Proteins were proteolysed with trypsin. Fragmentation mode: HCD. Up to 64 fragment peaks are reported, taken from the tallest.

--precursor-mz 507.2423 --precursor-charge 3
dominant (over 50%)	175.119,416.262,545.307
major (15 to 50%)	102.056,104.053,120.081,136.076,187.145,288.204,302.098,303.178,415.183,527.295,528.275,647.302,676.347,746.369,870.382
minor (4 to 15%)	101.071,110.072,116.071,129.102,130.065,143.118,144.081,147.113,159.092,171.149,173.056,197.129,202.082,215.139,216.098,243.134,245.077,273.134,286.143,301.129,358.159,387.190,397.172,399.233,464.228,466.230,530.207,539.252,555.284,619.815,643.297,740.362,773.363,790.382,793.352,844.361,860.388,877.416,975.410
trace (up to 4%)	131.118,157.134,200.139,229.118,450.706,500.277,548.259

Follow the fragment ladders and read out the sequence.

Precursor at m/z 507.2423 and 3+, hence neutral mass 1518.705 Da.

The y ions, taken from the C-terminus, build up from water plus a proton (19.018):
y1 175.119: +156.101 = R
y2 303.178: +128.059 = Q
y3 416.262: +113.084 = L/I
y4 545.307: +129.045 = E
y5 676.347: +131.040 = M
y6 790.382: +114.035 = N
y7 877.416: +87.034 = S
Step from the last y ion to MH+: 642.30 = an open gap

b ladder as read from the N-terminus, with a proton (1.007) as the base:
b? 286.143: +285.136 = a gap that could be E + R, or V + W
b? 415.183: +129.040 = E
b? 528.275: +113.092 = L/I
b? 643.297: +115.022 = D
b? 844.361: +201.064 = a gap that could be N + S
b? 975.410: +131.049 = M

Putting the steps together: [285.136]ELDSNMELQR. This is not a full sequence. L is written for L/I.

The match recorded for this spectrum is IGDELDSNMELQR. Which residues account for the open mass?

285.136 Da is IGD, whose residues add up to 285.132.
Peptide mass: 1518.698 Da (calculated).

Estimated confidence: near certain, 99%
Interpreted peaks:
| m/z | ion |
|---|---|
| 416.26 | y3 |
| 545.31 | y4 |
| 175.12 | y1 |
| 303.18 | y2 |
| 104.05 | Imm-M |
| 676.35 | y5 |
| 102.06 | Imm-E |
| 415.18 | b4 |
| 527.30 | y4-18 |
| 528.28 | b5 |
| 302.10 | internal GDE |
| 286.14 | b3 |
| 215.14 | internal EL-28 |
| 245.08 | internal DE |
| 643.30 | b6 |
| 399.23 | y3-17 |
| 101.07 | Imm-Q |
| 790.38 | y6 |
| 173.06 | internal GD |
| 844.36 | b8 |
| 975.41 | b9 |
| 243.13 | internal EL |
| 143.12 | a2 |
| 202.08 | internal SN |
| 860.39 | y7-17 |
| 387.19 | y6-17^2 |
| 773.36 | y6-17 |
| 397.17 | b4-18 |
| 877.42 | y7 |
| 358.16 | internal DEL |
| 229.12 | internal LD |